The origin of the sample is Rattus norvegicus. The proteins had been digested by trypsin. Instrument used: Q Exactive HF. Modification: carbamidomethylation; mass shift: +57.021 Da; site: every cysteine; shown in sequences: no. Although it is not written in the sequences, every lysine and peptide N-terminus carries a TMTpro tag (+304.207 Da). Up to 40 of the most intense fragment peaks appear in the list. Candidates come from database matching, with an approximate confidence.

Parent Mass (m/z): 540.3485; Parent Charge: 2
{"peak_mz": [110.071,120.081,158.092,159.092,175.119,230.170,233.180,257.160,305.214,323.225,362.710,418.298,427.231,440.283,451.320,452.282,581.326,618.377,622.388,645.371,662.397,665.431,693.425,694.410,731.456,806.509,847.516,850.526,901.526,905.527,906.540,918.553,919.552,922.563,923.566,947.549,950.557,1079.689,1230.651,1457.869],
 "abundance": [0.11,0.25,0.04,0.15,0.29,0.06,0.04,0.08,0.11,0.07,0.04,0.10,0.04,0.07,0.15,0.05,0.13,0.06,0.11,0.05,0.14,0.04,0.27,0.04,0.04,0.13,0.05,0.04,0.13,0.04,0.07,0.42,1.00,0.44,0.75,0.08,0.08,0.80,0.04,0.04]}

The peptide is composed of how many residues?
7 amino acid residues.

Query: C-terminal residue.
The residue is arginine (R).

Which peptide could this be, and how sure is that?
LFGAIVR - 99%

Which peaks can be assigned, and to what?
1079.689 precursor, 175.119 y(1), 693.425 b(4), 120.081 imm. F, 662.397 y(6), 806.509 b(5), 305.214 tag ion, 622.388 b(3), 418.298 b(1), 257.160 y(2)-NH3, 645.371 y(6)-NH3, 158.092 y(1)-NH3, 665.431 a(4)

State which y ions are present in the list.
y1 and y6.

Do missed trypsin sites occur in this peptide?
None present.

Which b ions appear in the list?
b1, b3, b4 and b5.

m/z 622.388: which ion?
Identity of m/z 622.388: b(3) - the first 3 residues (LFG), charge 1+.